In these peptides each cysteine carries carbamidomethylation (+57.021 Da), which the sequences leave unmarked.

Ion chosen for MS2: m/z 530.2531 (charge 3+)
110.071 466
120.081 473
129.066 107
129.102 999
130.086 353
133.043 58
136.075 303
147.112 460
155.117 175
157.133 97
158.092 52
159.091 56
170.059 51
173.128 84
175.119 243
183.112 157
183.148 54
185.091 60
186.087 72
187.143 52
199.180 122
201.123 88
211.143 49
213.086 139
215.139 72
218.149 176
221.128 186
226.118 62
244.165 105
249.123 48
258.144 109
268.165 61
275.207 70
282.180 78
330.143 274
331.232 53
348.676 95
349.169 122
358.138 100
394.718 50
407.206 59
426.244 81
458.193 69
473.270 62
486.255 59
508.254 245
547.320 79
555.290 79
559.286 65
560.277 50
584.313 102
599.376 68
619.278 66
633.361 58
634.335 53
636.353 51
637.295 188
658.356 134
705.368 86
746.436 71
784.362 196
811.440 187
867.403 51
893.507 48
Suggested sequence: KGSSIGQM[+15.9949]FETTMR
Confidence: firm
PTMs: oxidation on M8
Molecular formula: C65H109N19O23S2
Theoretical neutral mass: 1587.7385 Da
Precursor error: -0.7 ppm
Matched intensity: 20%
Identified fragments: 120.081 (imm. F), 508.254 (y4+), 175.119 (y1+), 784.362 (y6+), 637.295 (y5+), 658.356 (b7+), 473.270 (b5+), 407.206 (y3+), 158.092 (y1-NH3+), 867.403 (y7-CH4SO+)

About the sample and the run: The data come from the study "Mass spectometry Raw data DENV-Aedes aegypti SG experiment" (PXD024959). Species listed for the study: Aedes aegypti and Dengue virus. Proteins were proteolysed with trypsin.